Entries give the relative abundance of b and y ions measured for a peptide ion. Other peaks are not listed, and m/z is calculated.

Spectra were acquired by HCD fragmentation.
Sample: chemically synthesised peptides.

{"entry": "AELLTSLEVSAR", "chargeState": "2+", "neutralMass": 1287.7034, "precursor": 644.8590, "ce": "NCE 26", "masses": [862.463,314.171,761.415,201.087,975.547,561.299,674.383,1088.631,427.255,432.257,333.188,528.303,544.819,246.156,175.119,615.335,488.277,431.735,857.461,728.419,956.530,1043.562,337.695], "heights": [100.0,64.9,48.9,39.7,35.1,22.8,18.5,13.4,13.1,11.2,10.9,7.6,5.2,3.8,3.2,2.7,2.4,2.0,1.5,1.3,0.6,0.2,0.2], "annotation": ["y8","b3","y7","b2","y9","y5","y6","y10","b4","y4","y3","b5","y10++","y2","y1","b6","y9++","y8++","b8","b7","b9","b10","y6++"]}

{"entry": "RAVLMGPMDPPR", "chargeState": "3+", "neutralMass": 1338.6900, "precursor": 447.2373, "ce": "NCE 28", "masses": [369.224,628.360,440.298,356.676,571.338,484.251,615.292,769.366,712.345,175.119,327.214,314.684,272.172,385.187,185.116,286.173,971.480,363.210,900.407,856.453,242.629,556.783,228.146,308.150], "heights": [100.0,81.4,44.7,26.7,24.5,18.8,16.0,12.7,10.5,8.5,6.4,5.9,4.4,4.4,2.8,2.6,2.4,2.3,1.4,1.2,0.8,0.6,0.5,0.5], "annotation": ["y3","b6","b4","y6++","b5","y4","y5","y7","y6","y1","b3","b6++","y2","y7++","y3++","b5++","b9","b7++","y8","b8","y4++","y10++","b2","y5++"]}

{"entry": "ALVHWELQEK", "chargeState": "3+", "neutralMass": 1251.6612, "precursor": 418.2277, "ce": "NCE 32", "masses": [485.243,832.420,646.341,517.298,534.777,147.113,185.128,276.155,969.479,404.214,591.319,736.378,421.256,607.335], "heights": [100.0,82.2,24.2,23.7,19.1,14.3,13.4,12.4,10.6,9.5,7.3,2.4,1.7,1.3], "annotation": ["y7++","y6","y5","y4","y8++","y1","b2","y2","y7","y3","y9++","b6","b4","b5"]}